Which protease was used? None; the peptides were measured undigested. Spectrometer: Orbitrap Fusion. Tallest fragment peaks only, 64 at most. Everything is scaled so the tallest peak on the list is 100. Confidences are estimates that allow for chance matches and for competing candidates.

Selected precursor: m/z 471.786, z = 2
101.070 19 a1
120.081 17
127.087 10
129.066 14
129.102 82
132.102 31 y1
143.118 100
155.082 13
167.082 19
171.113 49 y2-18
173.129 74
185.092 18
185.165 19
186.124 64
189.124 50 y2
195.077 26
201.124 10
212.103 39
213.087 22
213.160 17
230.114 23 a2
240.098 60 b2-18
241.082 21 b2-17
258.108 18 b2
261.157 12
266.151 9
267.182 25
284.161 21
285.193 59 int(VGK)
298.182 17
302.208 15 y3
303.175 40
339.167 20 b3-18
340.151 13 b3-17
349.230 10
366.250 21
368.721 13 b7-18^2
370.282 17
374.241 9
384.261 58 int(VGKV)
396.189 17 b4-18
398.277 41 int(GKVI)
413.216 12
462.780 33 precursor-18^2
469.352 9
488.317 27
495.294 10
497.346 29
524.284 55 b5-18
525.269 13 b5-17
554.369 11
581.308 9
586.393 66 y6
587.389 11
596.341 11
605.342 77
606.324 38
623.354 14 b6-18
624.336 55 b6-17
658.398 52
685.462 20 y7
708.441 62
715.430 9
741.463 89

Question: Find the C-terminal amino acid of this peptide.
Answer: Residue: leucine or isoleucine (L/I).

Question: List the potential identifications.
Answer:
#1 QEVGKVIGI (0.99)

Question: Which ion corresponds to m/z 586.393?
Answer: That peak, m/z 586.393, is y6: the last 6 residues (GKVIGI), charge 1+.

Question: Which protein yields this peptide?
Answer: U6 snRNA (guanine-N(2))-methyltransferase THUMPD2 (THUMPD2, Q9BTF0), residues 224 to 232.

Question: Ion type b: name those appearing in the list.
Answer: b2.